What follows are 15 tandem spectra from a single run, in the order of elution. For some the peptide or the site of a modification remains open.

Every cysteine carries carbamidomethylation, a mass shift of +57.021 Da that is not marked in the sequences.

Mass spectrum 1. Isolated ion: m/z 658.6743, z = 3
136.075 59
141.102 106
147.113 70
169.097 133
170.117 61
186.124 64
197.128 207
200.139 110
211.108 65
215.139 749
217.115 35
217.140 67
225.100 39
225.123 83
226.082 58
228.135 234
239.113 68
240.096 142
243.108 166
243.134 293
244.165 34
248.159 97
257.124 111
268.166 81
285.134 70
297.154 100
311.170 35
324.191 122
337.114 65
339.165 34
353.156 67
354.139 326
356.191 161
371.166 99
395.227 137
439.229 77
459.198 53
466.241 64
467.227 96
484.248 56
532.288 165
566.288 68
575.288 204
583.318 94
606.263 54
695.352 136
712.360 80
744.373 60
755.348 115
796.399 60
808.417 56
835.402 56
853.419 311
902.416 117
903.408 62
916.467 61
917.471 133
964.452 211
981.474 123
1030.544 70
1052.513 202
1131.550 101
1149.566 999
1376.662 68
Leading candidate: EIVQQNLPAQGTYHFTK
Posterior probability: 99%
Precursor error: +0.2 ppm
Explained intensity: 70%
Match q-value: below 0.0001
Order not shown by the fragments: E1-I2, V3-N6
Identified fragments:
136.075  immonium Y
141.102  internal-PA-CO
147.113  y1
169.097  internal-PA
200.139  internal-VQ-CO
215.139  a2
225.123  b2-H2O
228.135  internal-VQ
243.108  internal-QN
243.134  b2
248.159  y2
257.124  internal-QQ
285.134  internal-HF
297.154  internal-PAQ
324.191  b3-H2O
356.191  internal-VQQ
371.166  internal-QQN
395.227  y3
459.198  internal-GTYH
484.248  internal-QQNL
532.288  y4
566.288  y10-H2O++
575.288  y10++
695.352  y5
712.360  b6
744.373  y13-NH3++
796.399  y6
808.417  b7-NH3
835.402  y7-H2O
853.419  y7
964.452  y8-NH3
981.474  y8
1052.513  y9
1131.550  y10-H2O
1149.566  y10

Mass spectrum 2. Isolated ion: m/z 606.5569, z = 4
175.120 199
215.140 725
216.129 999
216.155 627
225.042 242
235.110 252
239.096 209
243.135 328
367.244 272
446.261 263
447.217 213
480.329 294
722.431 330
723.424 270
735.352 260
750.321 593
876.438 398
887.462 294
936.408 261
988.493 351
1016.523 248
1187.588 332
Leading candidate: RPLIQNYYNFTHIDDEKTR
Posterior probability: 90%
Precursor error: -1.8 ppm
Explained intensity: 19%
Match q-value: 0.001
Organism: Streptococcus mutans
Order not shown by the fragments: R1-L3, Q5-N6, Y7-H12, I13-T18
Identified fragments:
175.120  y1
367.244  b3
480.329  b4
722.431  b6
876.438  y7

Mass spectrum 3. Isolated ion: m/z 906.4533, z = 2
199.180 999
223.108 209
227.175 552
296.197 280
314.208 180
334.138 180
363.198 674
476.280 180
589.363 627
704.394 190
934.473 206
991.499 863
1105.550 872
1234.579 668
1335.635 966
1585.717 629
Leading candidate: ILSYTENGTEDIISTR
Posterior probability: 99%
Precursor error: -1.6 ppm
Explained intensity: 95%
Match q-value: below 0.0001
Organism: Streptococcus mutans
Order not shown by the fragments: T9-E10, S14-R16
Identified fragments:
199.180  a2
227.175  b2
296.197  b3-H2O
314.208  b3
363.198  y3
476.280  y4
589.363  y5
704.394  y6
934.473  y8
991.499  y9
1105.550  y10
1234.579  y11
1335.635  y12
1585.717  y14

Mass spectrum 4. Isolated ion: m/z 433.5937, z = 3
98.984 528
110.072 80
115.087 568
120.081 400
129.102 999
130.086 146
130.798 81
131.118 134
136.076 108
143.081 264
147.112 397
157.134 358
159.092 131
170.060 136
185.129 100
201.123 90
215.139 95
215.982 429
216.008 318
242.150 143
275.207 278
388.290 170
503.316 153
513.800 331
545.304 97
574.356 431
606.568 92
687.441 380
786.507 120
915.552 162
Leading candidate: AALQEVLADLKK
Posterior probability: 99%
Precursor error: -1.0 ppm
Explained intensity: 65%
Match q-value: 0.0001
Organism: Streptococcus mutans
Order not shown by the fragments: L3-Q4
Identified fragments:
115.087  a2
129.102  y1-H2O
130.086  y1-NH3
143.081  b2
147.112  y1
157.134  internal-AL-CO
185.129  internal-AL
242.150  internal-LQ
275.207  y2
388.290  y3
503.316  y4
513.800  y9-NH3++
574.356  y5
687.441  y6
786.507  y7
915.552  y8

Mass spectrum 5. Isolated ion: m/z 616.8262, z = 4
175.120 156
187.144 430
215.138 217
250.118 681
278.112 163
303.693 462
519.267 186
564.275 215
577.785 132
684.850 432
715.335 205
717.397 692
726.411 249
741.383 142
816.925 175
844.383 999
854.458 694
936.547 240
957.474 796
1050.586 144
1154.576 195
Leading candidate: KIELQNQEITIDNAHVVAWSR
Posterior probability: 90%
Precursor error: -4.6 ppm
Explained intensity: 38%
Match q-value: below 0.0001
Organism: Streptococcus mutans
Order not shown by the fragments: K1-N6, T10-I11, D12-H15, A18-S20
Identified fragments:
175.120  y1
519.267  y4
577.785  y10++
684.850  y12++
717.397  y6
726.411  b6
741.383  y13++
854.458  b7
1154.576  y10

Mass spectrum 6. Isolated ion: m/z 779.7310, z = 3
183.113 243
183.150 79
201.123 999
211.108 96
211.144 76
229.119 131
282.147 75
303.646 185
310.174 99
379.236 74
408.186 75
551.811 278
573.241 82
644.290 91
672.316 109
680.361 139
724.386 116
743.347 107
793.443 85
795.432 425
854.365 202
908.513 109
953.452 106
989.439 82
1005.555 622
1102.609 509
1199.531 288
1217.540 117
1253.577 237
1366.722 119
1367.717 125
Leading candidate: EVASGYQHVYTPPIASVDLYK
Posterior probability: 90%
Precursor error: +1.0 ppm
Explained intensity: 72%
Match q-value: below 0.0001
Organism: Streptococcus mutans
Order not shown by the fragments: E1-V2, A3-V9, Y10-T11, S16-L19, Y20-K21
Identified fragments:
183.150  internal-PI-CO
201.123  a2
211.108  b2-H2O
211.144  internal-PI
229.119  b2
282.147  b3-H2O
310.174  y2
379.236  internal-PPIA
551.811  y10++
724.386  y6
795.432  y7
854.365  b8-H2O
908.513  y8
953.452  b9-H2O
1005.555  y9
1102.609  y10
1217.540  b11-H2O
1366.722  y12
1367.717  y12 iso1

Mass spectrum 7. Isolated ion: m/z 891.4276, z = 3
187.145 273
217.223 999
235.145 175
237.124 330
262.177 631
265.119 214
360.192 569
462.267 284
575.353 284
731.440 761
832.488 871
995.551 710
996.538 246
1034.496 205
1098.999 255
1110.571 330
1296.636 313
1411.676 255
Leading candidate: ITYVEGDKSHMDWDYTGVLTSVR
Posterior probability: 90%
Precursor error: +0.8 ppm
Explained intensity: 67%
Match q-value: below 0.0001
Organism: Streptococcus mutans
Order not shown by the fragments: I1-M11, G17-V18, T20-R23
Identified fragments:
187.145  a2
237.124  internal-TY-CO
265.119  internal-TY
360.192  b3-H2O
462.267  y4
575.353  y5
731.440  y7
832.488  y8
995.551  y9
1110.571  y10
1296.636  y11
1411.676  y12

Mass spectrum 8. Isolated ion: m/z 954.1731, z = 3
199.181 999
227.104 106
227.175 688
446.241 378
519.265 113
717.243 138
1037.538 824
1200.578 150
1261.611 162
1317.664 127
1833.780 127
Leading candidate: LILGSSLTELGYKDGLYPESQNVHVK
Posterior probability: 60%
Identified fragments:
199.181  a2
227.175  b2
519.265  y9++
1037.538  y9
1200.578  y10
1317.664  y24++

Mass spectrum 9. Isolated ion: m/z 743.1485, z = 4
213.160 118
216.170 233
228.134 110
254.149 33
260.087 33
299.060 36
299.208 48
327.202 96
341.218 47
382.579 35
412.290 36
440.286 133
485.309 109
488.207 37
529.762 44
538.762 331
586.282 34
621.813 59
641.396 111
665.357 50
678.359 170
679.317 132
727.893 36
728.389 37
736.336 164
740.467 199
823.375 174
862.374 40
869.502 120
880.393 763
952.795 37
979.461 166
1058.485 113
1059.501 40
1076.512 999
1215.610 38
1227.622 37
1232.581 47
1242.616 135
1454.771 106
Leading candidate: AALKSGLVESGDNIVIVAGVPVGSGGTNTMR
Posterior probability: 90%
Precursor error: -0.1 ppm
Explained intensity: 86%
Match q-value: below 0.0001
Organism: Streptococcus mutans
Order not shown by the fragments: A1-L7, S10-N13, I16-A18, G19-V20, G26-R31
Identified fragments:
213.160  internal-LV
228.134  internal-NI
254.149  internal-GVP
260.087  internal-SGD
327.202  internal-NIV
341.218  internal-IVAG
440.286  internal-NIVI
529.762  y11-H2O++
538.762  y11++
621.813  b13++
641.396  b7
678.359  b14++
679.317  y6
727.893  b15++
728.389  b15++ iso1
736.336  y7
740.467  b8
823.375  y8
862.374  y9-H2O
869.502  b9
880.393  y9
979.461  y10
1058.485  y11-H2O
1059.501  y11-NH3
1076.512  y11
1232.581  y13
1242.616  b13
1454.771  b15

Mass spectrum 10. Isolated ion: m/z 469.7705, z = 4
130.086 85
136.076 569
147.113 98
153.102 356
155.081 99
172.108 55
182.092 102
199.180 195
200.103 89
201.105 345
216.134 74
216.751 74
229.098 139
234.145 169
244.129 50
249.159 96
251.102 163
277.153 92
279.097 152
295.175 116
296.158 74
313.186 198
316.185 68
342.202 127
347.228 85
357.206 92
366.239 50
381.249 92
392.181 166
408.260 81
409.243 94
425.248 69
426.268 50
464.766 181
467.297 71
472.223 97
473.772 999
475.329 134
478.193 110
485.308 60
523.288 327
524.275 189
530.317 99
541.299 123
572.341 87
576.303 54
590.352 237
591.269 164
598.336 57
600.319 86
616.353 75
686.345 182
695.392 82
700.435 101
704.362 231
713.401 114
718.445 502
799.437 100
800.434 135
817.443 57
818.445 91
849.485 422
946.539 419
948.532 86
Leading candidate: QALIDYLIPMKDKLSK
Posterior probability: 99%
Precursor error: -0.6 ppm
Explained intensity: 81%
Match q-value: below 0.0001
Organism: Streptococcus mutans
Order not shown by the fragments: Q1-A2
Identified fragments:
130.086  y1-NH3
136.076  immonium Y
147.113  y1
172.108  a2
182.092  b2-H2O
200.103  b2
201.105  internal-PM-CO
216.134  y2-H2O
229.098  internal-PM
234.145  y2
244.129  internal-KD
249.159  internal-YL-CO
251.102  internal-DY-CO
277.153  internal-YL
279.097  internal-DY
295.175  b3-H2O
296.158  b3-NH3
313.186  b3
316.185  y8+++
342.202  internal-LID
347.228  y3
392.181  internal-IDY
408.260  b4-H2O
409.243  b4-NH3
425.248  y7++
426.268  b4
464.766  y8-H2O++
472.223  internal-PMKD
473.772  y8++
475.329  y4
485.308  internal-KDKL
523.288  b5-H2O
524.275  b5-NH3
530.317  y9++
541.299  b5
572.341  y5-H2O
590.352  y5
600.319  internal-PMKDK
686.345  b6-H2O
700.435  y6-H2O
704.362  b6
713.401  internal-PMKDKL
718.445  y6
799.437  b7-H2O
817.443  b7
849.485  y7
946.539  y8

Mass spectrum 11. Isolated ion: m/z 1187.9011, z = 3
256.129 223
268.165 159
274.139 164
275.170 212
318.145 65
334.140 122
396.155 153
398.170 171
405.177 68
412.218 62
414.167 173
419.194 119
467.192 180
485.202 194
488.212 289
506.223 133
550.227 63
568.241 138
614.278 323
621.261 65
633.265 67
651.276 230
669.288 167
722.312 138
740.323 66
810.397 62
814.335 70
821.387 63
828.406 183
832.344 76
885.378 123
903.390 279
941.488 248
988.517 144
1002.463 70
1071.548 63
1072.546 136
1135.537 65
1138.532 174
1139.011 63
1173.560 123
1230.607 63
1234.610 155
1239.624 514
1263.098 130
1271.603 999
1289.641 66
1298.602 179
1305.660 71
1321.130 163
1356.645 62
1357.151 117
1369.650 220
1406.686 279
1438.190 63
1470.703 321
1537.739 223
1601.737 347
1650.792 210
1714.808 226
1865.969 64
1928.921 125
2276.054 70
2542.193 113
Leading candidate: TATYSYYAVPVAGSSDTLLMTAYM[Oxidation]TNRNEVAGK
Posterior probability: 90%
Precursor error: +0.3 ppm
Explained intensity: 60%
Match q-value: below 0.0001
Organism: Streptococcus mutans
Order not shown by the fragments: T1-T3, Y4-Y6, P10-V11, A12-D16, T17-L18, T25-V30, A31-K33
Identified fragments:
256.129  b3-H2O
268.165  internal-AVP
274.139  b3
275.170  y3
398.170  internal-YYA
412.218  internal-PVAGS
419.194  b4-H2O
467.192  internal-MTAY
485.202  internal-SYYA
506.223  b5-H2O
669.288  b6-H2O
832.344  b7-H2O
903.390  b8-H2O
988.517  y9
1002.463  b9-H2O
1071.548  y10-CH4SO
1135.537  y10
1173.560  y22++
1234.610  y11-CH4SO
1263.098  y24-NH3++
1271.603  y24++
1298.602  y11
1321.130  y25++
1356.645  y26++
1357.151  y26++ iso1
1369.650  y12
1406.686  y13-CH4SO
1438.190  y27++
1470.703  y13
1537.739  y14-CH4SO
1601.737  y14
1714.808  y15
1928.921  y17
2542.193  y24

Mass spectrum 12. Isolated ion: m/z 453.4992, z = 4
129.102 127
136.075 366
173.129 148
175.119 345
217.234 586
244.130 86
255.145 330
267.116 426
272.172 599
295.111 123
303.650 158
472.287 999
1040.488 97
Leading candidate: MYEFLDKLVTVSLPR
Posterior probability: 90%
Precursor error: -1.2 ppm
Explained intensity: 75%
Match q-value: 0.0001
Organism: Streptococcus mutans
Order not shown by the fragments: M1-Y2, E3-V11, S12-L13
Identified fragments:
136.075  immonium Y
175.119  y1
244.130  internal-DK
255.145  y2-NH3
267.116  a2
272.172  y2
295.111  b2
472.287  y4

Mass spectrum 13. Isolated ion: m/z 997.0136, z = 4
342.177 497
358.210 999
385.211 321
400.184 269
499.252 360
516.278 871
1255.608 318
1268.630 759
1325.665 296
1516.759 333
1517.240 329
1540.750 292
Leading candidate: AVDNVNNIIAEALIGYDVRDQQAIDKAM[Oxidation]IALDGTPNK
Posterior probability: 60%
Identified fragments:
342.177  internal-NNI
358.210  y3
385.211  internal-IAEA
400.184  b4
499.252  b5
516.278  y5

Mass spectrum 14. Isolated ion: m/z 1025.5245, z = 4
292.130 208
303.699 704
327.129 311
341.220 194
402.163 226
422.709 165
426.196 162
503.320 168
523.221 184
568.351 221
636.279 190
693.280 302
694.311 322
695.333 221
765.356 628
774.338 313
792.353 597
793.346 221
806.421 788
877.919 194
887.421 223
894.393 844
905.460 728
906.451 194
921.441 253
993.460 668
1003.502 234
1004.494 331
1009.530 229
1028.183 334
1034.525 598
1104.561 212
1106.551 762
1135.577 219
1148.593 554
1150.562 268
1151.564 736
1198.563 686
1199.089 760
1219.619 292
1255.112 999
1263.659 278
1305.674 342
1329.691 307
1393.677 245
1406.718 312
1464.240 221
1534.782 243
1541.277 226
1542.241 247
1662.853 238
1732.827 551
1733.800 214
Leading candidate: TDGQYQVIIGPGDVNFVYDEIIKQTGLTEVSTDDLKK
Posterior probability: 90%
Precursor error: +0.1 ppm
Explained intensity: 34%
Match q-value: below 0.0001
Organism: Streptococcus mutans
Order not shown by the fragments: T1-Q4, Y5-Q6, G10-P11, G12-V17, Y18-D19, E20-I22, G26-L27, E29-V30, S31-D33, D34-K37
Identified fragments:
327.129  internal-GPGD
402.163  b4
503.320  y4
693.280  b6
774.338  b7-H2O
792.353  b7
806.421  y7
887.421  b8-H2O
1009.530  y18++
1034.525  y9
1135.577  y10
1148.593  y20++
1305.674  y12
1406.718  y13
1464.240  y26++
1534.782  y14
1541.277  y28++
1662.853  y15
1732.827  b32-NH3++

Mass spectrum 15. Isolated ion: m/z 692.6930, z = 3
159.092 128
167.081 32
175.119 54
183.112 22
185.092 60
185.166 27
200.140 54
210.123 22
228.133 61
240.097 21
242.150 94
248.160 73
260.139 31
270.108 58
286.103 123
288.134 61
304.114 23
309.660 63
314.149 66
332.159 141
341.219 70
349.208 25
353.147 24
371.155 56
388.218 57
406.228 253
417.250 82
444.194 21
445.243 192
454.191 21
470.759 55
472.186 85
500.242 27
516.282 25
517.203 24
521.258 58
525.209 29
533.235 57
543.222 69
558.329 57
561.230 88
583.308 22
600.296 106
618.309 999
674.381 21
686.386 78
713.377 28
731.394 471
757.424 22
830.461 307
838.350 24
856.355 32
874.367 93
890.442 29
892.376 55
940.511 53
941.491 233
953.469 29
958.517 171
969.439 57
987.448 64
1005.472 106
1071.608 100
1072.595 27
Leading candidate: NSTWAPSFLIQVLPDGTTK at M+1
Posterior probability: 90%
Explained intensity: 83%
Order not shown by the fragments: N1-L9, T18-K19
Identified fragments:
159.092  immonium W
167.081  internal-PS-H2O
185.092  internal-PS
200.140  internal-QV-CO
228.133  internal-QV
242.150  internal-IQ
248.160  y2
260.139  internal-TW-CO
270.108  internal-PDG
286.103  b3-NH3
288.134  internal-TW
309.660  y6++
314.149  internal-PSF-H2O
332.159  internal-PSF
341.219  internal-IQV
349.208  y3
371.155  internal-PDGT
388.218  y4-H2O
406.228  y4
445.243  internal-PSFL
470.759  y9-H2O++
472.186  b4-NH3
521.258  y5
543.222  b5-NH3
558.329  internal-PSFLI
600.296  y6-H2O
618.309  y6
686.386  internal-PSFLIQ
713.377  y7-H2O
731.394  y7
830.461  y8
874.367  b8-NH3
940.511  y9-H2O
941.491  y9-NH3
958.517  y9
987.448  b9-NH3
1071.608  y10

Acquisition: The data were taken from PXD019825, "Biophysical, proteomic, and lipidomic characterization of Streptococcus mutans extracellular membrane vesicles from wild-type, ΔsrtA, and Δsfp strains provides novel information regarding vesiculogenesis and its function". Species: Streptococcus mutans serotype C. Streptococcus mutans wild type and deletion mutants of sortase A and the 4'-phosphopantetheinyl transferase Sfp were compared. These runs are the proteomes of cytoplasmic membrane preparations from each strain. The design tests how the gene deletions change the membrane proteome. Digestion was done with trypsin. What were the spectra measured on? Q Exactive HF.